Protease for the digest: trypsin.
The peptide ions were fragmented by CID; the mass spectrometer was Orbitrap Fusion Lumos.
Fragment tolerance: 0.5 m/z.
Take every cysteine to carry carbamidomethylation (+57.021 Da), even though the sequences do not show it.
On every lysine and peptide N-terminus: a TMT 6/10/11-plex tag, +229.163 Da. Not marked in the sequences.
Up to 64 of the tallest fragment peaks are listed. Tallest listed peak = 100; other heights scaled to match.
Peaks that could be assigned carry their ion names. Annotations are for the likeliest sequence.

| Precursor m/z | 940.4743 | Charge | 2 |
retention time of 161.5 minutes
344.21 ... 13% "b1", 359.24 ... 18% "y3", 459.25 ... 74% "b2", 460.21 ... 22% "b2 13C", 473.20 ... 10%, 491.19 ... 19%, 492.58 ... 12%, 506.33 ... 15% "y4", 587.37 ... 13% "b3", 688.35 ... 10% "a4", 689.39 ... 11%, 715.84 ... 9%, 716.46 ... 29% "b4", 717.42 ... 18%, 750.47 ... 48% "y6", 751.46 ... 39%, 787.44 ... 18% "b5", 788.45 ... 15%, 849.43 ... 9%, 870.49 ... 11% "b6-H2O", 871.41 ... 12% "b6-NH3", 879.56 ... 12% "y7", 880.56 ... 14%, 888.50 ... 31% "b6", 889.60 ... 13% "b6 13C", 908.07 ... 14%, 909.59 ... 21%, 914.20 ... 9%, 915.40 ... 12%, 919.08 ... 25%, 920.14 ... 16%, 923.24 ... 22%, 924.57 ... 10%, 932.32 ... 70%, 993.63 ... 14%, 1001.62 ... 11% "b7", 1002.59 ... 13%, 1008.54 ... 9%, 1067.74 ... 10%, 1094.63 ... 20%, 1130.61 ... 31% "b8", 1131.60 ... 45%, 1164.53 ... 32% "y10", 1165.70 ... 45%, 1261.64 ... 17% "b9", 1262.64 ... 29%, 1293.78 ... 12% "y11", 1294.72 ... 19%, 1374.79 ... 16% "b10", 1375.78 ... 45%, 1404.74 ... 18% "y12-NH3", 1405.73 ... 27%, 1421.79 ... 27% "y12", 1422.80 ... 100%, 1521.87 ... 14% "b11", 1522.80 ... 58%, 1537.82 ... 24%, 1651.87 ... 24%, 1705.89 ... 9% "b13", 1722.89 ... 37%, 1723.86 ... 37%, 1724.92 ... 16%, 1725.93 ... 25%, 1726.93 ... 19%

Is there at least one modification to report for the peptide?
The answer is no.

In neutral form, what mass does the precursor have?
Evaluating 2 × (m/z − 1.00728) gives 1878.934 Da.

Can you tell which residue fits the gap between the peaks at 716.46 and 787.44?
Delta = 70.98; match: alanine (A) (residue mass 71.04).

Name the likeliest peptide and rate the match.
NDQEATLEMLFPSR
Conf.: 99%

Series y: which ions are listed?
y3, y4, y6, y7, y10, y11 and y12.